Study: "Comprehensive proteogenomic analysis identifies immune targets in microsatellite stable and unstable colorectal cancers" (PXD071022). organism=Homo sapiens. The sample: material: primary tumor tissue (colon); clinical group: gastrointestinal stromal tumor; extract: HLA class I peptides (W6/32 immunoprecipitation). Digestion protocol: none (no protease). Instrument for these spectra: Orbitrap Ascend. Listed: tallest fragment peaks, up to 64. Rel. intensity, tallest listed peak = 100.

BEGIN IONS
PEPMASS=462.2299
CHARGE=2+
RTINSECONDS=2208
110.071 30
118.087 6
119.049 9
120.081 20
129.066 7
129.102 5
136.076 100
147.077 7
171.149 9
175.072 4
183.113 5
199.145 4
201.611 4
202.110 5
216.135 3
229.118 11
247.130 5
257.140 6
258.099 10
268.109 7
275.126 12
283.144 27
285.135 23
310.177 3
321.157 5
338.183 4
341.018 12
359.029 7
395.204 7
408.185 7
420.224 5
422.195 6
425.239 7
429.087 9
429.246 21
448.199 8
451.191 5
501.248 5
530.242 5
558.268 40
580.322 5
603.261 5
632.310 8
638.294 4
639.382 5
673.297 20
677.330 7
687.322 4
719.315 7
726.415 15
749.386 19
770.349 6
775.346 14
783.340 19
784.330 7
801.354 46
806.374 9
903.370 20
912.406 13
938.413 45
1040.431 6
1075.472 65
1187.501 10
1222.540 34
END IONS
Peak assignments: 118.087: y1; 247.130: y2; 749.386: y7; 175.072: b2; 677.330: b7; 806.374: b8; 229.118: y2-H2O; 147.077: a2
Top candidate: SSSKVGMEV
Conf.: 90%
Chemical formula: C37H66N10O15S
Monoisotopic mass: 922.4430 Da
Error: +2.4 ppm
Matched intensity: 8%
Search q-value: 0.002
Protein's organism: Homo sapiens
Order taken from the database: S3-M7
Probable co-eluting peptide: YFHHQDGYRY [z=3] - 338.183: y2; 448.199: b3; 501.248: y3; 558.268: y4; 673.297: y5; 801.354: y6; 938.413: y7; 1075.472: y8; 1222.540: y9